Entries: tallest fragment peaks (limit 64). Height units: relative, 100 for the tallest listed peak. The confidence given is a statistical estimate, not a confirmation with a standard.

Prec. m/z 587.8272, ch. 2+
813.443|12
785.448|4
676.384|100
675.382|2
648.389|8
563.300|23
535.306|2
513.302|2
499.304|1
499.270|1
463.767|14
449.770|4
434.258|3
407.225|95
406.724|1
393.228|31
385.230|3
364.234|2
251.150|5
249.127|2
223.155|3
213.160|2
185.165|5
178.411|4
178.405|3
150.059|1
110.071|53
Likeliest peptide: [+304.2071]-EELMLVH, probability 0.60
Measured neutral mass: 1173.640 Da
Peak assignments:
mz,ion
676.384,b_3
110.071,imm(H)
563.300,b_2
648.389,a_3
185.165,int LV-CO
434.258,b_1
213.160,int LV
535.306,a_2
499.270,y_4

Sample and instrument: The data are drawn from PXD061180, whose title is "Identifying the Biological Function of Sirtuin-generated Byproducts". Source species: Homo sapiens. The sample: strain: HCT116; material: cell lysate; extract: soluble fraction after 48-58 °C heat gradient; multiplexed treatments: water control, O-acetyl-ADP-ribose, ADP-ribose, nicotinamide, NAD, AMP (1 mM each). The protease used was trypsin. Spectra from Orbitrap Fusion Lumos, fragmentation method HCD.